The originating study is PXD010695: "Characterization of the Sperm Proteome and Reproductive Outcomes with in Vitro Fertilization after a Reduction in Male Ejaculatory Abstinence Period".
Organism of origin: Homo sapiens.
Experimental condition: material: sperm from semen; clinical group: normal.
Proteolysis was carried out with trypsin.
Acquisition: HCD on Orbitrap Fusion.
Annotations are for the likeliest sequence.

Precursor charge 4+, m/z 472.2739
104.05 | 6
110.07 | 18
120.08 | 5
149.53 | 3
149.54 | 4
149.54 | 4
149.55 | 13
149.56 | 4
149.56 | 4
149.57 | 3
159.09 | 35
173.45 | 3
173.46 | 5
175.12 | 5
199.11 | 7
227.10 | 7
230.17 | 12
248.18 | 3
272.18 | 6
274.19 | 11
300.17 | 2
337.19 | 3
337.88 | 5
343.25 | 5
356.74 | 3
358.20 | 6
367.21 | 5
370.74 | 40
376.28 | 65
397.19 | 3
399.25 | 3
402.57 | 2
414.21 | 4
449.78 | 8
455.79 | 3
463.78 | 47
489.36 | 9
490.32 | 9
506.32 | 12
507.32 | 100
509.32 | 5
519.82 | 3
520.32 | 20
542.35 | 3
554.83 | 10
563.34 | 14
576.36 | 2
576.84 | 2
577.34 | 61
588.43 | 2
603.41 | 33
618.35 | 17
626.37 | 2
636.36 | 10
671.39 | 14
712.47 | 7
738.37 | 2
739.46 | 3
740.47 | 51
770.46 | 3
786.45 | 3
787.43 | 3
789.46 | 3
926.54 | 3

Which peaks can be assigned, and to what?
{"376.28": "y1 +K[TMT6plex]", "507.32": "y2 +M", "636.36": "y3 +E", "367.21": "y4(2+) +P", "343.25": "b1 +[TMT6plex]-L", "490.32": "b2 +F", "603.41": "b3 +L", "740.47": "b4 +H", "370.74": "b4(2+)", "926.54": "b5 +W", "463.78": "b5(2+)", "520.32": "b6(2+) +I", "577.34": "b7(2+) +N", "618.35": "y3-H2O", "358.20": "y4-H2O(2+)", "712.47": "a4", "199.11": "internal-PE-CO", "227.10": "internal-PE", "272.18": "internal-WI-CO", "300.17": "internal-WI", "414.21": "internal-WIN", "104.05": "imm M", "110.07": "imm H", "120.08": "imm F", "159.09": "imm W", "230.17": "cleaved tag"}

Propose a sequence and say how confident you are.
  [TMT6plex]-LFLHWINPEMK[TMT6plex]	99%

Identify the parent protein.
Protein SPATA31F3 (SPATA31F3, A6NFA0), residues 261 to 271.

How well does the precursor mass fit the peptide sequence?
The expected m/z is 472.2745, making the error -1.3 ppm.

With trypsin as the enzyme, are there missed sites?
The peptide contains none.

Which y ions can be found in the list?
y1, y2, y3 and y4.